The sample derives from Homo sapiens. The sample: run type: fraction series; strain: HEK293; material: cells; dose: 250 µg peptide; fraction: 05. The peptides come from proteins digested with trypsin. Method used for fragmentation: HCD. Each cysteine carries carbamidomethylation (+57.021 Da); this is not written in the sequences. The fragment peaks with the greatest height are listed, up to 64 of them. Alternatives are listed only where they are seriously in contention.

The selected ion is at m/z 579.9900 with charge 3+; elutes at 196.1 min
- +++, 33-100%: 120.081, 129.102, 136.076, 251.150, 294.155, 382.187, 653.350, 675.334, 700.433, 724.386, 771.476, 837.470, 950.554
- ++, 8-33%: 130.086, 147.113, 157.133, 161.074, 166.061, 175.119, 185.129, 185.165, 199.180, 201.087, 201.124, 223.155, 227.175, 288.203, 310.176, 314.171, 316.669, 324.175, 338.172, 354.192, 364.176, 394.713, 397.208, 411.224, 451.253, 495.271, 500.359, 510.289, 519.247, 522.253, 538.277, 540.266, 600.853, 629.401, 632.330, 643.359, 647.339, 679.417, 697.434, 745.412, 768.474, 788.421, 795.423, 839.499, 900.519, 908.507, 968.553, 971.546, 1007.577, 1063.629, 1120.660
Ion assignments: 147.113 -> y1, 310.176 -> y2, 411.224 -> y3, 540.266 -> y4, 653.350 -> y5, 724.386 -> y6, 837.470 -> y7, 950.554 -> y8, 1063.629 -> y9, 600.853 -> y10(2+), 294.155 -> b2, 538.277 -> b4, 675.334 -> b5, 338.172 -> b5(2+), 788.421 -> b6, 394.713 -> b6(2+), 451.253 -> b7(2+), 130.086 -> y1-NH3, 522.253 -> y4-H2O, 129.102 -> a1, 647.339 -> a5, 157.133 -> int. IA-CO, 185.129 -> int. IA, 199.180 -> int. IL-CO, 223.155 -> int. HI-CO, 227.175 -> int. IL, 251.150 -> int. HI, 314.171 -> int. ALE, 382.187 -> int. HPF, 495.271 -> int. PFHI, 519.247 -> int. HPFH, 120.081 -> imm. F, 136.076 -> imm. Y
Proposed peptide: (carb)-IHPFHILIALETYK
Probability: 99%
PTMs: carbamylation on the N-terminus; Chemical formula: C84H128N20O20; Calculated monoisotopic mass: 1736.9614 Da; Precursor mass error: -7.6 ppm; Intensity explained: 64%; Bonds covered: 11 of 13; Measured neutral mass: 1736.948 Da; Stretches of unproven order: I1-H2, P3-F4